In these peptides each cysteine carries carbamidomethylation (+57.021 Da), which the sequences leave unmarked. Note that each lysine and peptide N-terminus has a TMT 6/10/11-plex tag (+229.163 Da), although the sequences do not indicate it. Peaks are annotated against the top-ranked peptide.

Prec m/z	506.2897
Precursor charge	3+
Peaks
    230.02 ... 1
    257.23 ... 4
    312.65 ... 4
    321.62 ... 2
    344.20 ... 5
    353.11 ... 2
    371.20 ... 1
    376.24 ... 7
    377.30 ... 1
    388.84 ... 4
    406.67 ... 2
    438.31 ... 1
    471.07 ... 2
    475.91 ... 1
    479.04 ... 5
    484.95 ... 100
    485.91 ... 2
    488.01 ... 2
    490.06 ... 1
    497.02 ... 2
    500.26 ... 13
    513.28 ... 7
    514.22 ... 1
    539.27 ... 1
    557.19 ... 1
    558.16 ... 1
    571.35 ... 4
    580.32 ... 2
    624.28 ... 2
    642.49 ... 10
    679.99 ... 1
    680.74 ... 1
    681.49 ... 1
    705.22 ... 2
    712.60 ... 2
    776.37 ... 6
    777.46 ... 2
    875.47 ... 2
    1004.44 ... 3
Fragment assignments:
m/z 376.24: y1
m/z 513.28: y2
m/z 257.23: y2^2
m/z 642.49: y3
m/z 705.22: b4
m/z 353.11: b4^2
m/z 776.37: b5
m/z 388.84: b5^2
m/z 875.47: b6
m/z 1004.44: b7
m/z 571.35: b8^2
m/z 344.20: b4-18^2
m/z 500.26: p-18^3
m/z 377.30: y1 13C
m/z 514.22: y2 13C
m/z 777.46: b5 13C
Match: LQSM(+15.99)AVEHK, 99%
Monoisotopic mass: 1515.8485 Da | Error: -0.8 ppm | Explained intensity: 35% | Backbone bonds with an ion: 5 of 8 | Species: Saccharomyces cerevisiae | Measured neutral mass: 1515.847 Da | Stretches of unproven order: L1-M4

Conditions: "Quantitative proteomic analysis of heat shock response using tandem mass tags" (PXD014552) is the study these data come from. Sample organism: Saccharomyces cerevisiae. Sample details: run type: fraction series; method: TMT 2-plex, multinotch SPS-MS3, Orbitrap Fusion; fraction: fraction 18. Fragments were measured at unit resolution, so match them within 0.5 m/z.